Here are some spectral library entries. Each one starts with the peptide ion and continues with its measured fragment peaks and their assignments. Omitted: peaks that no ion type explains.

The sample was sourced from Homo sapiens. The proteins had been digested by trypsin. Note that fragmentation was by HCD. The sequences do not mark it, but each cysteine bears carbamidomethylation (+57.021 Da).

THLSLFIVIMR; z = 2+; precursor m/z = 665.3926
110.072, int 12 = imm(H)
120.082, int 14 = imm(F)
175.120, int 9 = y1
201.125, int 3 = internal LS
211.121, int 8 = a2
221.104, int 6 = b2-H2O
223.157, int 4 = internal HL-CO
239.115, int 100 = b2
251.151, int 8 = internal HL
289.134, int 2 = y2-NH3
306.162, int 4 = y2
334.189, int 5 = b3-H2O
348.194, int 1 = internal SLF
352.200, int 40 = b3
402.218, int 2 = y3-NH3
419.248, int 4 = y3
421.221, int 6 = b4-H2O
439.234, int 7 = b4
461.277, int 3 = internal LSLF
518.315, int 6 = y4
524.322, int 1 = a5
534.309, int 5 = b5-H2O
552.319, int 3 = b5
605.864, int 4 = y10-H2O^2
614.869, int 11 = y10^2
631.400, int 10 = y5
656.390, int 3 = prec-H2O^2
699.384, int 4 = b6
778.468, int 26 = y6
812.467, int 2 = b7
891.554, int 16 = y7
960.577, int 2 = y8-H2O
978.586, int 83 = y8
1073.658, int 3 = y9-H2O
1091.671, int 87 = y9
ID confidence: 0.99